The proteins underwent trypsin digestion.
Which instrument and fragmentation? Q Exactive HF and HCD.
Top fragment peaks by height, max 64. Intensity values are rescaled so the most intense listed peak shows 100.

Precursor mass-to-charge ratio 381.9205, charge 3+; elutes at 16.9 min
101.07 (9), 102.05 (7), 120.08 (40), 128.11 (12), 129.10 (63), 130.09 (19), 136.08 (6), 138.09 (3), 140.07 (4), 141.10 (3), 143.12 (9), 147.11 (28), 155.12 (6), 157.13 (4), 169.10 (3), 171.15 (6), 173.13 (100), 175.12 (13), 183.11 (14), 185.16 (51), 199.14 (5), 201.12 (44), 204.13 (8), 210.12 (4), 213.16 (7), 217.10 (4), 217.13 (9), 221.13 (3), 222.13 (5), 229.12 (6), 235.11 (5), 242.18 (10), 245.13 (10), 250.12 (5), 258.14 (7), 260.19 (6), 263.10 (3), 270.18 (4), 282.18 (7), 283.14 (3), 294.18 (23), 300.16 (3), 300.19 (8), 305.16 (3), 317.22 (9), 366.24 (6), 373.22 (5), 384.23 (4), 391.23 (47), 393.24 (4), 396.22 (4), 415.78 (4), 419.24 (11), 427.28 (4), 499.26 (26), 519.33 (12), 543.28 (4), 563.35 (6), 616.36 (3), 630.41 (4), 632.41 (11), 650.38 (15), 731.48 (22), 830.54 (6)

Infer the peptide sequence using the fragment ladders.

The uncharged mass of the precursor at m/z 381.9205 (3+) is 1142.740 Da.

y series, read from the C-terminus, starting from water plus a proton (19.018):
y1 147.11: +128.09 = K
y2 294.18: +147.07 = F
y3 391.23: +97.05 = P
y4 519.33: +128.10 = K
y5 632.41: +113.08 = L/I
y6 731.48: +99.07 = V
y7 830.54: +99.06 = V
From the final y ion to the whole peptide (MH+): 313.21 = a gap, not read here

Result: [313.21 Da]VVLKPFK, incomplete where a mass is shown. Any L could be I.

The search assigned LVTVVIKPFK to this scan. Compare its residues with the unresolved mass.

LVT accounts for the 313.21 gap (calc. 313.200).
The whole peptide comes to 1142.743 Da, against 1142.740 measured.

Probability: 99%
Explained peaks: F immonium at 120.08, y1-H2O at 129.10, y1-NH3 at 130.09, y1 at 147.11, a2 at 185.16, b2 at 213.16, internal VTV-H2O at 282.18, y2 at 294.18, internal VTV at 300.19, y6^2 at 366.24, y3-H2O at 373.22, y3 at 391.23, y7^2 at 415.78, y4 at 519.33, y5 at 632.41, y6 at 731.48, y7 at 830.54